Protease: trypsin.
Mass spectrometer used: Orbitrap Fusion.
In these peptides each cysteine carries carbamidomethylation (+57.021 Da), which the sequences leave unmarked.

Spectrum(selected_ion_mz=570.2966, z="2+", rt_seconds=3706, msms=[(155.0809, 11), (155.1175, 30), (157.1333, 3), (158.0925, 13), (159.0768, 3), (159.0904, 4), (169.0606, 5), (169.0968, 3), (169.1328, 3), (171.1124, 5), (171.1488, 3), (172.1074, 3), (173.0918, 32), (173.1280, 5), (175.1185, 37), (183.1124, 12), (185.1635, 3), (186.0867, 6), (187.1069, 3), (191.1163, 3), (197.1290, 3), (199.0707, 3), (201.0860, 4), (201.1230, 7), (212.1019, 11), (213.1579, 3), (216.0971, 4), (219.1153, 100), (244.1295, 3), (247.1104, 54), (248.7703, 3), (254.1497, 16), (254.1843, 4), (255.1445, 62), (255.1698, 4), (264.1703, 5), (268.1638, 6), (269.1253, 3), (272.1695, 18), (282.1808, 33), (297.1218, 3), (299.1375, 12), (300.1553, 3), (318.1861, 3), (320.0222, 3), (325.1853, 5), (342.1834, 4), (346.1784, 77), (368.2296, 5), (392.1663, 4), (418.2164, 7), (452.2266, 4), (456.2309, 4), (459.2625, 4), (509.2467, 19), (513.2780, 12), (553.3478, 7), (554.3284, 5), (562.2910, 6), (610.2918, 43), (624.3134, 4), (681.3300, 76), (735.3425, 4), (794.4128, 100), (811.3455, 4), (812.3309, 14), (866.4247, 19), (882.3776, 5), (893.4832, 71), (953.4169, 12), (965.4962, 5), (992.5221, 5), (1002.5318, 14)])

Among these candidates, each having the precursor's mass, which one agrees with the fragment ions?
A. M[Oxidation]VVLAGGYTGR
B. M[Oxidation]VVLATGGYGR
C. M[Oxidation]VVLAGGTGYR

B. How many b and y ions match? 8 for A, 10 for B and 8 for C.

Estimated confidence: 99%
Ions assigned: {"y1": 175.1185, "y4": 452.2266, "y5": 509.2467, "y6": 610.2918, "y7": 681.3300, "y8": 794.4128, "y9": 893.4832, "b2": 247.1104, "b3": 346.1784, "b4": 459.2625, "y1-NH3": 158.0925, "b2-CH4SO": 183.1124, "b3-CH4SO": 282.1808, "a2": 219.1153, "a3": 318.1861, "AT-H2O internal": 155.0809, "TG internal": 159.0768, "AT internal": 173.0918, "VL-CO internal": 185.1635, "VL internal": 213.1579, "TGG internal": 216.0971}